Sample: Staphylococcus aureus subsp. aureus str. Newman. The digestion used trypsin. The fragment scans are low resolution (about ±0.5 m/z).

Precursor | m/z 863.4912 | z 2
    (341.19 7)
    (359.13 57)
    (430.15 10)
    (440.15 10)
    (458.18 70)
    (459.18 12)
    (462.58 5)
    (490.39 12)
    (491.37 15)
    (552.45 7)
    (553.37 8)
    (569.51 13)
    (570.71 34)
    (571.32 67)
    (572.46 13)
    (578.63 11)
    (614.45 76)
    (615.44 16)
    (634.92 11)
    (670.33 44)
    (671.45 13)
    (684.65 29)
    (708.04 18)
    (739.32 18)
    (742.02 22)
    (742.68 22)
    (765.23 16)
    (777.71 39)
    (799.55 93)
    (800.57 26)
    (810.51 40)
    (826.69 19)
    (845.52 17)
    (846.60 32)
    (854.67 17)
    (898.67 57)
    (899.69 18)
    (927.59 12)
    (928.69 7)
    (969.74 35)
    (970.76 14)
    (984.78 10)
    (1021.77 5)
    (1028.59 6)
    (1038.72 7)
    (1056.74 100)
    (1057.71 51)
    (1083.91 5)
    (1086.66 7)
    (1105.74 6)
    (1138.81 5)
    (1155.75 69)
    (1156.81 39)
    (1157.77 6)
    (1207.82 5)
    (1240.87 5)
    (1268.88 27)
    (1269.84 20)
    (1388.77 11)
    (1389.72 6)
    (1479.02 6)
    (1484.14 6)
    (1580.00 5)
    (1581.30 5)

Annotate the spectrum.
y6 (614.45), y7 +K (742.68), y8 +G (799.55), y9 +V (898.67), y10 +A (969.74), y11 +S (1056.74), y12 +V (1155.75), y12 2+ (578.63), y13 +I (1268.88), y13 2+ (634.92), y14 2+ +V (684.65), y15 2+ +D (742.02), y16 2+ +A (777.71), b3 +[+57.0215]-DAD (359.13), b4 +V (458.18), b5 +I (571.32), b6 +V (670.33), b9 +SAV (927.59), b10 +G (984.78), b15 (1479.02), b16 +T (1580.00), y11-H2O (1038.72), y12-NH3 (1138.81), y12-H2O 2+ (569.51), b3-H2O (341.19), b4-H2O (440.15), b5-H2O (553.37), b7-H2O (739.32), b8-H2O (810.51), a4 (430.15), precursor-H2O 2+ (854.67), b4 M+1 (459.18), b5 M+1 (572.46), y6 M+1 (615.44), b6 M+1 (671.45), y8 M+1 (800.57), y9 M+1 (899.69), b9 M+1 (928.69), y10 M+1 (970.76), y11 M+1 (1057.71), y12 M+1 (1156.81), y13 M+1 (1269.84)

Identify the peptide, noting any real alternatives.
[+57.0215]-DADVIVSAVGKPGLVTK
P(correct): 85%

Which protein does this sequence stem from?
Bifunctional protein FolD (folD, A6QFS2), residues 201 to 217.

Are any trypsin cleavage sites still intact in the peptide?
None present.

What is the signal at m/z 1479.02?
Ion b15 is the peak at m/z 1479.02: the first 15 residues (DADVIVSAVGKPGLV), charge 1+.